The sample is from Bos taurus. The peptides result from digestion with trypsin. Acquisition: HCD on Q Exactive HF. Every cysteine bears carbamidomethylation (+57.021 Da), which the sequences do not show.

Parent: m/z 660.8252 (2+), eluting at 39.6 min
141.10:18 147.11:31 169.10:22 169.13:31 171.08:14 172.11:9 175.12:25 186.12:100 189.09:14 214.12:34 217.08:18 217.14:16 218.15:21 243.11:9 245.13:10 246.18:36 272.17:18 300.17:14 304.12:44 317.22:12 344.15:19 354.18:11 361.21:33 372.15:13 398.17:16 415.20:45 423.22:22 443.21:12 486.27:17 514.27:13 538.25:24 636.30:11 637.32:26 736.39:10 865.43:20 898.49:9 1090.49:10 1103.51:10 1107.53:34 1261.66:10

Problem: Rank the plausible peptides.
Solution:
1) NVNQEVVDFEK | 0.99

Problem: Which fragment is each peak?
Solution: y1+ = 147.11, a2+ = 186.12, b2+ = 214.12, y3+ = 423.22, internal-EVVD = 443.21, y4+ = 538.25, y5+ = 637.32, y6+ = 736.39, y7+ = 865.43, y9+ = 1107.53

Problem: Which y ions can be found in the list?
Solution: y1, y3, y4, y5, y6, y7 and y9.

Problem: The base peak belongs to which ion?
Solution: m/z 186.12 is labelled a2+, which refers to the first 2 residues (NV), charge 1+, minus CO.

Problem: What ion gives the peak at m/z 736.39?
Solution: m/z 736.39 represents y6+, namely the last 6 residues (VVDFEK), charge 1+.